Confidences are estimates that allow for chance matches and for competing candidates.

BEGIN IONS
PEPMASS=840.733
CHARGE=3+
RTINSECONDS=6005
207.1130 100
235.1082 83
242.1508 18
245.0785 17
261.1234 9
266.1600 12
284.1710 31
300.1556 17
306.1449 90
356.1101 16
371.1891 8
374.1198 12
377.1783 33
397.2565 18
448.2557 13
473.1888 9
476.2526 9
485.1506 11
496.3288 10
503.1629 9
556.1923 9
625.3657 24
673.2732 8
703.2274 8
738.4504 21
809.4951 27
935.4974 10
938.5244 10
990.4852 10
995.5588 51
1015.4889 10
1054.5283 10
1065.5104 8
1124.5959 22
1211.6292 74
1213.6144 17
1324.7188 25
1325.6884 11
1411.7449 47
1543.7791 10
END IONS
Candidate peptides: {"AYAAVEEDEMSLSEGEAIEVIHK": 0.99}
PTMs: none | Formula: C108H170N26O41S | Organism: Mus musculus | Measured neutral mass: 2519.177 Da
Fragment ions: 207.1130 is a2, 235.1082 is b2, 242.1508 is int AAV, 245.0785 is int ED, 266.1600 is y2-H2O, 284.1710 is y2, 300.1556 is int AVE, 306.1449 is b3, 356.1101 is int EED-H2O, 374.1198 is int EED, 377.1783 is b4, 397.2565 is y3, 448.2557 is a5, 473.1888 is int VEED, 476.2526 is b5, 496.3288 is y4, 503.1629 is int EEDE, 625.3657 is y5, 738.4504 is y6, 809.4951 is y7, 938.5244 is y8, 995.5588 is y9, 1124.5959 is y10, 1211.6292 is y11, 1324.7188 is y12, 1411.7449 is y13

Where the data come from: Organism of origin: Mus musculus. The peptides result from digestion with trypsin. Mass spectrometer: Orbitrap Exploris 480. Fragmentation method: HCD.